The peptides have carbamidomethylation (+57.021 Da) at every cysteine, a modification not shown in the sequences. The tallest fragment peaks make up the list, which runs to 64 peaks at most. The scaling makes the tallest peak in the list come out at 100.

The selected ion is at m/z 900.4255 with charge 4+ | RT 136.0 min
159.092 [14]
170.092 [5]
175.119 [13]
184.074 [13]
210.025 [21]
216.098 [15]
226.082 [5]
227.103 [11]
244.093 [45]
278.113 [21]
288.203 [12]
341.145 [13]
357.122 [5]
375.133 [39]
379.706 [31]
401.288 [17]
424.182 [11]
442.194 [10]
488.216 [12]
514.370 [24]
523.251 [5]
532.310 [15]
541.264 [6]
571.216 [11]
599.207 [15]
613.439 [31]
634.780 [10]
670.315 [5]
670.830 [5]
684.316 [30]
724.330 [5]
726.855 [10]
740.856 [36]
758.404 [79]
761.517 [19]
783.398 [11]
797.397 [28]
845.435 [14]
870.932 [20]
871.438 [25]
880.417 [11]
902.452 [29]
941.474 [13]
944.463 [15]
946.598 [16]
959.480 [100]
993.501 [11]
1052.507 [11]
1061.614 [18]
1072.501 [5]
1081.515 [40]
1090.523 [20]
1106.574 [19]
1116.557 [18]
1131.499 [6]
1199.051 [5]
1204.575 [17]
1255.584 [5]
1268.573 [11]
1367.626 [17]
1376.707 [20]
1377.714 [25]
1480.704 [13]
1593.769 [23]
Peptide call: NEMLFMEVHHVLIFFTDGAYNMGGSPENTVAK - very strong, 99%
Theoretical neutral mass: 3597.6731 Da; From protein: C3/C5 convertase (LOC106563698, A0A1S3L2E5); Taxon: Salmo salar; Neutral mass: 3597.673 Da; Residues the ladder does not order: N1-E2, F5-H9, T16-D17, G18-Y20, P26-E27, N28-K32
Peaks accounted for: 532.310 y5 | 758.404 y7 | 379.706 y7^2+ | 845.435 y8 | 902.452 y9 | 959.480 y10 | 1090.523 y11 | 1204.575 y12 | 244.093 b2 | 375.133 b3 | 488.216 b4 | 1131.499 b9 | 1268.573 b10 | 634.780 b10^2+ | 1367.626 b11 | 684.316 b11^2+ | 1480.704 b12 | 740.856 b12^2+ | 1593.769 b13 | 797.397 b13^2+ | 870.932 b14^2+ | 944.463 b15^2+ | 1052.507 b17^2+ | 941.474 y10-H2O | 1072.501 y11-H2O | 226.082 b2-H2O | 357.122 b3-H2O | 216.098 a2 | 227.103 int(PE) | 278.113 int(YN) | 341.145 int(PEN) | 442.194 int(PENT) | 541.264 int(PENTV) | 871.438 b14^2+ iso1

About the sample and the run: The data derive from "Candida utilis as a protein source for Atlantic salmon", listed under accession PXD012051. The biological material was derived from Salmo salar. Conditions of this sample: material: blood plasma. Cleavage enzyme: trypsin. Acquisition instrument: Q Exactive.